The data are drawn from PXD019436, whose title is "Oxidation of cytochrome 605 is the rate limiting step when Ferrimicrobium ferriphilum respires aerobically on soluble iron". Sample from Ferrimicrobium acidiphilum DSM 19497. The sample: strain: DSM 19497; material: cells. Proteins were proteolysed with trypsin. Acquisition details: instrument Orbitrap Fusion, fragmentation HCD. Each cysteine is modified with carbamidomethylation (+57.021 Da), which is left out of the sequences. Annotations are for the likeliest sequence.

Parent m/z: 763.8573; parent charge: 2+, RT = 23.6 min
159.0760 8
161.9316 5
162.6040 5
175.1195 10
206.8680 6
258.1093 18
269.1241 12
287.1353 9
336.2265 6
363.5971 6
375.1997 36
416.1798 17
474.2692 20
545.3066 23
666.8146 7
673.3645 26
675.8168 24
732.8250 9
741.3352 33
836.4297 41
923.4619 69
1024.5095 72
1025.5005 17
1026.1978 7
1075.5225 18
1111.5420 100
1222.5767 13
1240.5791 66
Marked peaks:
175.12  y1 +R
375.20  y3 +AQ[Deamidated]
474.27  y4 +V
545.31  y5 +A
673.36  y6 +Q
836.43  y7 +Y
923.46  y8 +S
1024.51  y9 +T
1111.54  y10 +S
1240.58  y11 +E
159.08  b2 +AS
287.14  b3 +Q
416.18  b4 +E
1222.58  y11-H2O
675.82  y12-H2O(2+)
269.12  b3-H2O
258.11  int. QE
Peptide candidates:
#1 ASQESTSYQAVAQ[Deamidated]R	strong
Molecular formula: C62H99N19O26
Monoisotopic mass: 1525.7009 Da
Mass error: -0.5 ppm
Intensity explained: 83%
Bond coverage: 11 of 13
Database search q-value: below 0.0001
Protein: Cysteine--tRNA ligase (cysS2, A0A0D8FT03)
Protein's organism: Ferrimicrobium acidiphilum
Neutral mass: 1525.700 Da
Residues the ladder does not order: A1-S2, A12-Q13